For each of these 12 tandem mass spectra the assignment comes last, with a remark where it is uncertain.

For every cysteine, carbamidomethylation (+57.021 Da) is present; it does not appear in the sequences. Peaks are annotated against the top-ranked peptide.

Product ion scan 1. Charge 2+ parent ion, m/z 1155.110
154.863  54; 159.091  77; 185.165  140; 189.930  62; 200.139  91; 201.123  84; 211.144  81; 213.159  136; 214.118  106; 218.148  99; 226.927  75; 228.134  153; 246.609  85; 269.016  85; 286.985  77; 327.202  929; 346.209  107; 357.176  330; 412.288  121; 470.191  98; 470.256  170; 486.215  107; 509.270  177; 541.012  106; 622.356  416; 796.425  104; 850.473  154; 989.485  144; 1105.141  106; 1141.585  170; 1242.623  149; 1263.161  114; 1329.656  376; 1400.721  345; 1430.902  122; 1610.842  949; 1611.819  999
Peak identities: {"y2": 218.148, "y3": 346.209, "y4": 509.270, "y5": 622.356, "y7": 850.473, "y9": 1141.585, "y10": 1242.623, "y11": 1329.656, "y12": 1400.721, "y14": 1610.842, "b2": 213.159, "b3": 327.202, "y2-H2O": 200.139, "y2-NH3": 201.123, "a2": 185.165, "int. PL": 211.144, "int. VN": 214.118, "int. NL": 228.134, "int. NLE": 357.176, "int. NLEE": 486.215}
Assignment: LVNLEEPLASTYQDILYQAK picked at isotope +1 (90%)
Theoretical neutral mass: 2307.1998 Da
Precursor neutral mass: 2308.205 Da (M+1 peak)
Residues the ladder does not order: L1-V2, L4-E6, P7-L8, Y12-Q13, D14-I15, A19-K20

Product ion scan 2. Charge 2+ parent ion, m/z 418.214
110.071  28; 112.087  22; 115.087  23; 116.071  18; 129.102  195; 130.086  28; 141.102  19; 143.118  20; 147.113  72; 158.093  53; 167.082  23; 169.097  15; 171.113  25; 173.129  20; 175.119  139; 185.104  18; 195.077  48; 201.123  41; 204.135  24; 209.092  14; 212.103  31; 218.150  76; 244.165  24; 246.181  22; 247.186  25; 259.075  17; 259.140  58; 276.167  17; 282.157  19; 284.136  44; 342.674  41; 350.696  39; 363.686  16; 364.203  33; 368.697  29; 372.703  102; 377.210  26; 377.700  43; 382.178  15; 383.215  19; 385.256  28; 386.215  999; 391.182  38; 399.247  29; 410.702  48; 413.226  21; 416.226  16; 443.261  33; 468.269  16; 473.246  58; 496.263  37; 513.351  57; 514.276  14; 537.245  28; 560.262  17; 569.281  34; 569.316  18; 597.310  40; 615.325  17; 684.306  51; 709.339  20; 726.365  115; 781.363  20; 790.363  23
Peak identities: {"y1": 147.113, "y2": 218.150, "y1-H2O": 129.102, "y1-NH3": 130.086, "y2-NH3": 201.123}
Assignment: [Carbamyl]-MFQPAAK (50%)
Precursor neutral mass: 834.413 Da

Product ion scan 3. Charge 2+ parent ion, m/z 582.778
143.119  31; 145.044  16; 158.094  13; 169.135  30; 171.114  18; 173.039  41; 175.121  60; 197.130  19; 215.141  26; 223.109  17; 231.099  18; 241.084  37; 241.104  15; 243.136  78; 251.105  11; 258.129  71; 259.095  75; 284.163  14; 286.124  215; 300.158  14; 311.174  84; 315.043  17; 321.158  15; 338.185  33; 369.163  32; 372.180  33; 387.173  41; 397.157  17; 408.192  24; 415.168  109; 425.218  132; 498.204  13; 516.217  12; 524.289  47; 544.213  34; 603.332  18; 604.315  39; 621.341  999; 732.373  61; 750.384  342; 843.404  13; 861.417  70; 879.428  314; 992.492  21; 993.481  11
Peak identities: {"y1": 175.121, "y2": 338.185, "y3": 425.218, "y4": 524.289, "y5": 621.341, "y5++": 311.174, "y6": 750.384, "y7": 879.428, "y1-NH3": 158.094, "y2-NH3": 321.158, "y3-NH3": 408.192, "y5-H2O": 603.332, "y5-NH3": 604.315, "y6-H2O": 732.373, "y7-H2O": 861.417, "int. PV-CO": 169.135, "int. PV": 197.130, "int. LE-CO": 215.141, "int. SY-CO": 223.109, "int. EE-CO": 231.099, "int. EE-H2O": 241.084, "int. LE": 243.136, "int. SY": 251.105, "int. EE": 259.095, "int. PVS": 284.163, "int. LEE": 372.180}
Assignment: [Carbamyl]-ELEEPVSYR (90%)
Theoretical neutral mass: 1163.5459 Da
Precursor neutral mass: 1163.541 Da
Residues the ladder does not order: E1-L2

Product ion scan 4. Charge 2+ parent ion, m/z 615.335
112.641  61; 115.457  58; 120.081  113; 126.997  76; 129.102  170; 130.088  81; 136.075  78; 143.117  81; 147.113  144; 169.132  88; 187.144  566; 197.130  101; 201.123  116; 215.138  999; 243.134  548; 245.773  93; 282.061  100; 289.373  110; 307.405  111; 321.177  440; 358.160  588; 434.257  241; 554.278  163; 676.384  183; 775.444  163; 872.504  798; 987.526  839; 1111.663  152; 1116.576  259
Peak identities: {"y1": 147.113, "y3": 321.177, "y4": 434.257, "y6": 676.384, "y7": 775.444, "y8": 872.504, "y9": 987.526, "y10": 1116.576, "b2": 243.134, "b3": 358.160, "b5": 554.278, "y1-H2O": 129.102, "y1-NH3": 130.088, "a2": 215.138, "int. IS": 201.123}
Assignment: IEDPVEIISSK (99%)
Theoretical neutral mass: 1228.6551 Da
Precursor neutral mass: 1228.655 Da
Residues the ladder does not order: E6-I7

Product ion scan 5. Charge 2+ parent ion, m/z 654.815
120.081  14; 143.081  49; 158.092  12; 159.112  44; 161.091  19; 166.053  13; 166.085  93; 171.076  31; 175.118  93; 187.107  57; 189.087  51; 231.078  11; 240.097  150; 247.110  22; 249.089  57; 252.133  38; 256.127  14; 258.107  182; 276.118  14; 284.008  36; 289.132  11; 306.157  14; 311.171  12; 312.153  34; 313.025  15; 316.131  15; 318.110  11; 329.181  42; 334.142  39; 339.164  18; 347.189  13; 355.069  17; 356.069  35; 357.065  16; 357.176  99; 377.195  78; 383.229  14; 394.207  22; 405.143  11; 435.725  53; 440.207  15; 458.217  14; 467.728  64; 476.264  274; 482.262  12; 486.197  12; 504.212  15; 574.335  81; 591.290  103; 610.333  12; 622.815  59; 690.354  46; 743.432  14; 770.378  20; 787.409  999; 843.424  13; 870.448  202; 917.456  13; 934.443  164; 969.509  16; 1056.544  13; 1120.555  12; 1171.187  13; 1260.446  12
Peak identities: {"y1": 175.118, "y2": 306.157, "y3": 377.195, "y4": 476.264, "y5": 591.290, "y6": 690.354, "y7": 787.409, "y7++": 394.207, "y8": 934.443, "y8++": 467.728, "y10": 1120.555, "b2": 189.087, "b3": 276.118, "y1-NH3": 158.092, "y2-NH3": 289.132, "y7-NH3": 770.378, "y8-CH4SO": 870.448, "y8-CH4SO++": 435.725, "y9-CH4SO": 969.509, "y10-CH4SO": 1056.544, "b2-H2O": 171.076, "b3-H2O": 258.107, "b4-H2O": 357.176, "b5-H2O": 504.212, "a2": 161.091, "precursor-CH4SO++": 622.815, "int. SV-CO": 159.112, "int. SV": 187.107, "int. VM[Oxidation]": 247.110, "int. PVD": 312.153, "int. SVM[Oxidation]-H2O": 316.131, "int. SVM[Oxidation]": 334.142, "int. PVDVA": 482.262}
Assignment: TSSVM[Oxidation]PVDVAMR (99%)
Theoretical neutral mass: 1307.6214 Da
Precursor neutral mass: 1307.615 Da
Residues the ladder does not order: T1-S2

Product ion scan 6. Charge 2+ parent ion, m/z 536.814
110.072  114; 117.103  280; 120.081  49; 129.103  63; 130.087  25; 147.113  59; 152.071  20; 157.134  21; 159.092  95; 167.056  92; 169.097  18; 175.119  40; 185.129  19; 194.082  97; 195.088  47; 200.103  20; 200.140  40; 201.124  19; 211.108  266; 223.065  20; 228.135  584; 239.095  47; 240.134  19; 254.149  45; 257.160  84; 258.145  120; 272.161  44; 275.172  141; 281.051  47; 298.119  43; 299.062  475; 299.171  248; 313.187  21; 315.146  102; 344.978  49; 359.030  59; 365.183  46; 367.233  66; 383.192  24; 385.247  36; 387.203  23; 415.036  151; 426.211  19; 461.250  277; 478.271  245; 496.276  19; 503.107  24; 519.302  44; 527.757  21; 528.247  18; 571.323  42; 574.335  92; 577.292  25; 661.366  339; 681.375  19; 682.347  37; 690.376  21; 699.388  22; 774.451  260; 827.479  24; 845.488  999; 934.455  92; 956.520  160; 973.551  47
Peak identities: {"y1": 147.113, "y2": 275.172, "y3": 461.250, "y4": 574.335, "y5": 661.366, "y6": 774.451, "y7": 845.488, "y8": 973.551, "b2": 228.135, "b3": 299.171, "y1-H2O": 129.103, "y1-NH3": 130.087, "y2-H2O": 257.160, "y2-NH3": 258.145, "y7-H2O": 827.479, "y8-NH3": 956.520, "y8-H2O++": 478.271, "b2-NH3": 211.108, "a2": 200.140, "int. AL-CO": 157.134, "int. AL": 185.129, "int. QA": 200.103, "int. LS": 201.124, "int. ALS-H2O": 254.149, "int. ALS": 272.161, "int. QAL": 313.187, "int. WQ": 315.146, "int. ALSL": 385.247, "int. SLW": 387.203, "W immonium": 159.092}
Assignment: VQALSLWQK (99%)
Theoretical neutral mass: 1071.6077 Da
Precursor neutral mass: 1071.613 Da
Residues the ladder does not order: none

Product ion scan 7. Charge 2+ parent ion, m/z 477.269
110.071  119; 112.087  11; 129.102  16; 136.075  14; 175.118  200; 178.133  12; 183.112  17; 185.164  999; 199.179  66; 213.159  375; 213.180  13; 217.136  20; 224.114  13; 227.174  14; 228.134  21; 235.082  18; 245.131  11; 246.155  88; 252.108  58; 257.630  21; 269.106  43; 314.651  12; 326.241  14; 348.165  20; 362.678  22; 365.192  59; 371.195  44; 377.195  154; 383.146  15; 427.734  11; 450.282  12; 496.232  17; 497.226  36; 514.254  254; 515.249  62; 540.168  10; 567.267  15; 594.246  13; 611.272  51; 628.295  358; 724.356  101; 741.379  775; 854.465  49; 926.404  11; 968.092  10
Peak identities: {"y1": 175.118, "y2": 246.155, "y3": 377.195, "y4": 514.254, "y4++": 257.630, "y5": 628.295, "y5++": 314.651, "y6": 741.379, "y6++": 371.195, "y7": 854.465, "y7++": 427.734, "b2": 213.159, "b3": 326.241, "y4-NH3": 497.226, "y5-NH3": 611.272, "y6-NH3": 724.356, "y6-NH3++": 362.678, "a2": 185.164, "int. IL-CO": 199.179, "int. NH-CO": 224.114, "int. IL": 227.174, "int. LN": 228.134, "int. NH": 252.108, "int. HM": 269.106, "int. LNH": 365.192, "int. NHM": 383.146, "int. LNHM": 496.232, "H immonium": 110.071, "R-NH3 immonium": 112.087}
Assignment: VILNHMAR (99%)
Theoretical neutral mass: 952.5277 Da
Precursor neutral mass: 952.523 Da
Residues the ladder does not order: none

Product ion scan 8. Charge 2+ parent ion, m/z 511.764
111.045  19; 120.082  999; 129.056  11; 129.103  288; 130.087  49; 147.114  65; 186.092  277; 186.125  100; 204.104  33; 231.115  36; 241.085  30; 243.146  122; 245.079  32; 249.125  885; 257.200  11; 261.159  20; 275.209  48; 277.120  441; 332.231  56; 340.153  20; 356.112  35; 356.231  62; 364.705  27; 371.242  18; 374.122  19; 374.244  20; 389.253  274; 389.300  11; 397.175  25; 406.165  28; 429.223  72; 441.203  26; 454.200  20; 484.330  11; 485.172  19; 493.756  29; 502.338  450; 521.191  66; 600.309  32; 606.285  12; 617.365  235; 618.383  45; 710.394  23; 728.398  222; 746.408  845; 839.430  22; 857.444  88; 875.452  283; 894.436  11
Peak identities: {"y1": 147.114, "y2": 275.209, "y3": 332.231, "y4": 389.253, "y5": 502.338, "y6": 617.365, "y7": 746.408, "y8": 875.452, "b2": 277.120, "b3": 406.165, "b4": 521.191, "y1-H2O": 129.103, "y1-NH3": 130.087, "y2-H2O": 257.200, "y4-H2O": 371.242, "y7-H2O": 728.398, "y7-H2O++": 364.705, "y8-H2O": 857.444, "y8-H2O++": 429.223, "a2": 249.125, "int. GK": 186.125, "int. GGK": 243.146, "int. ED": 245.079, "int. EED-H2O": 356.112, "int. IGGK": 356.231, "int. EED": 374.122, "F immonium": 120.082}
Assignment: FEEDIGGKK (99%)
Theoretical neutral mass: 1021.5080 Da
Precursor neutral mass: 1021.513 Da
Residues the ladder does not order: none

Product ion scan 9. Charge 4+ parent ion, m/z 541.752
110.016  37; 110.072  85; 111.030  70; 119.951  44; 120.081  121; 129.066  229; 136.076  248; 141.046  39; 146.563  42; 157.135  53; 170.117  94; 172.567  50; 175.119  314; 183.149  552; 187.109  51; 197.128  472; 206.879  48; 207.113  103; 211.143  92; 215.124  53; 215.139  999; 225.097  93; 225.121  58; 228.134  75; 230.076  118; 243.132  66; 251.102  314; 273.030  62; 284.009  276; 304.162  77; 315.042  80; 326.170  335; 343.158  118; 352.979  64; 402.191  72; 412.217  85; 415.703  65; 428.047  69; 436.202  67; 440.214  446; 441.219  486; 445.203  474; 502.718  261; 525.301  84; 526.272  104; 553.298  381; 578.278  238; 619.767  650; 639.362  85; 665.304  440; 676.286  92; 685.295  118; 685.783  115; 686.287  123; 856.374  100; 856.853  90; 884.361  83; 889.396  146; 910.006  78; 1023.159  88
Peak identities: {"y1": 175.119, "y2": 304.162, "y3": 441.219, "y4": 578.278, "y5": 665.304, "y7": 889.396, "y7++": 445.203, "y8++": 502.718, "y10++": 619.767, "y11++": 685.295, "y14++": 856.374, "b2": 243.132, "y7-H2O++": 436.202, "y11-H2O++": 676.286, "b2-H2O": 225.121, "a2": 215.139, "int. IP-CO": 183.149, "int. IP": 211.143, "int. SH": 225.097, "int. NI": 228.134, "int. DN": 230.076, "int. PID": 326.170, "int. IDN": 343.158, "int. PIDN": 440.214, "int. PIDNI": 553.298, "H immonium": 110.072, "F immonium": 120.081}
Assignment: EIPIDNIMSFDSHSHHER (99%)
Theoretical neutral mass: 2162.9804 Da
Precursor neutral mass: 2162.979 Da
Residues the ladder does not order: E1-I2, P3-I4, D5-I7, S9-F10, S12-H13

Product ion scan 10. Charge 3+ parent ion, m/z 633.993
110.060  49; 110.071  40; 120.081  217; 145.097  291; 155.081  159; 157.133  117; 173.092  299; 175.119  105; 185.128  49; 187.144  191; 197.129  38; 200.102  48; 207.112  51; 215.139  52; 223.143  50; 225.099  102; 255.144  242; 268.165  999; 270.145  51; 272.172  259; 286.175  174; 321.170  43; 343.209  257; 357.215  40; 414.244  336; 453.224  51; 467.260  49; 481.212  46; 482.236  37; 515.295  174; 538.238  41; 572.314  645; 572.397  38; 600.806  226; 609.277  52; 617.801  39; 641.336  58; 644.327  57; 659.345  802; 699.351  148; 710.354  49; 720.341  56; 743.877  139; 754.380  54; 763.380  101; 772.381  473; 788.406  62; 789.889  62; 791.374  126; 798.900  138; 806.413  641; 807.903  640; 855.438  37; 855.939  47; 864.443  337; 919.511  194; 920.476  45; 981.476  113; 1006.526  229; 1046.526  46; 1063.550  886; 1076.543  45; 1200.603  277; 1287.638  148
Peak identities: {"y1": 175.119, "y2": 272.172, "y3": 343.209, "y4": 414.244, "y5": 515.295, "y6": 572.314, "y7": 659.345, "y8": 806.413, "y9": 919.511, "y10": 1006.526, "y11": 1063.550, "y12": 1200.603, "y12++": 600.806, "y13": 1287.638, "y13++": 644.327, "y16++": 772.381, "y17++": 807.903, "y18++": 864.443, "b2": 173.092, "b3": 286.175, "b4": 357.215, "b11": 981.476, "b16++": 743.877, "y2-NH3": 255.144, "y7-H2O": 641.336, "y7-H2O++": 321.170, "y8-H2O": 788.406, "y11-NH3": 1046.526, "y14-H2O++": 699.351, "y16-H2O++": 763.380, "y17-H2O++": 798.900, "y18-H2O++": 855.438, "y18-NH3++": 855.939, "b2-H2O": 155.081, "b3-H2O": 268.165, "b6-H2O": 467.260, "b11-H2O++": 482.236, "b12-H2O": 1076.543, "a2": 145.097, "int. LA-CO": 157.133, "int. LA": 185.128, "int. TL-CO": 187.144, "int. TL-H2O": 197.129, "int. AQ": 200.102, "int. TL": 215.139, "int. SH": 225.099, "H immonium": 110.071, "F immonium": 120.081}
Assignment: ATLAGAQSHGSIFSGTAAPR (99%)
Theoretical neutral mass: 1898.9599 Da
Precursor neutral mass: 1898.957 Da
Residues the ladder does not order: A1-T2, G5-Q7

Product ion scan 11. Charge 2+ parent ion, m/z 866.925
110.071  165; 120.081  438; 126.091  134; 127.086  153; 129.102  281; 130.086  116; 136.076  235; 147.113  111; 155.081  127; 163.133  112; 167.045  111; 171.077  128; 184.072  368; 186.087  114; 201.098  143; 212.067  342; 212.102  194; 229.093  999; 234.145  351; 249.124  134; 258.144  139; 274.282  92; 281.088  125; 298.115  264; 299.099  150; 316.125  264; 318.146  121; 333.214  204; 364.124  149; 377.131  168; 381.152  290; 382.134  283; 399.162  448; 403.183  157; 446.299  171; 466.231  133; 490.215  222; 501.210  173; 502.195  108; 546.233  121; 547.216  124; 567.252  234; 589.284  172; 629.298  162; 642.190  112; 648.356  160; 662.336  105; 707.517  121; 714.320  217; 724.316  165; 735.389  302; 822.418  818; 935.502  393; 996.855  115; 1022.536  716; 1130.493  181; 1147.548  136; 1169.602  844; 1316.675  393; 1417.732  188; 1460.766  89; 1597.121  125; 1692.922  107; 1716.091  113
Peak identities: {"y1": 147.113, "y2": 234.145, "y3": 333.214, "y4": 446.299, "y6": 648.356, "y7": 735.389, "y8": 822.418, "y9": 935.502, "y10": 1022.536, "y11": 1169.602, "y12": 1316.675, "y13": 1417.732, "b2": 229.093, "b3": 316.125, "y1-H2O": 129.102, "y1-NH3": 130.086, "b2-NH3": 212.067, "b3-H2O": 298.115, "b3-NH3": 299.099, "b4-H2O": 399.162, "b5-H2O": 546.233, "b5-NH3": 547.216, "a2": 201.098, "int. TF": 249.124, "int. SSSD": 377.131, "int. SSDL": 403.183, "F immonium": 120.081}
Assignment: NNSTFFSISSSDLVSK (99%)
Theoretical neutral mass: 1731.8315 Da
Precursor neutral mass: 1731.835 Da
Residues the ladder does not order: S11-D12

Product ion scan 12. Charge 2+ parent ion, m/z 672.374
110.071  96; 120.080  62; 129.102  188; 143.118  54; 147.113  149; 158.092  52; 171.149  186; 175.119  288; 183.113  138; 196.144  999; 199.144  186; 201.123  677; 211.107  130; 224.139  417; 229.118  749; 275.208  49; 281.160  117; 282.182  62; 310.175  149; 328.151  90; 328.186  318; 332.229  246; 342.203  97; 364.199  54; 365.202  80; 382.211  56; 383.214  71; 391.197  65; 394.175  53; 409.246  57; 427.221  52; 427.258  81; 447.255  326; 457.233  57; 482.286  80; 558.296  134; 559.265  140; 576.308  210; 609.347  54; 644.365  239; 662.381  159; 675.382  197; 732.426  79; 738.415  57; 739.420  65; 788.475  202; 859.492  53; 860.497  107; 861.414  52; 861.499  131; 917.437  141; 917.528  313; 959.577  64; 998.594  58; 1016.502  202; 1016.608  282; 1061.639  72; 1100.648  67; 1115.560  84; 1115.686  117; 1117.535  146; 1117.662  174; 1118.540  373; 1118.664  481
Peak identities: {"y1": 147.113, "y2": 275.208, "y3": 332.229, "y4": 447.255, "b2": 229.118, "b3": 328.186, "b4": 427.258, "y1-H2O": 129.102, "b2-H2O": 211.107, "b3-H2O": 310.175, "b4-H2O": 409.246, "a2": 201.123, "int. VEL": 342.203}
Assignment: EVVVELVEN[Deamidated]GKK (99%)
Theoretical neutral mass: 1342.7344 Da
Precursor neutral mass: 1342.733 Da
Residues the ladder does not order: E1-V2, E5-E8

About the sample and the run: Taxon: Homo sapiens. The data were collected using HCD fragmentation.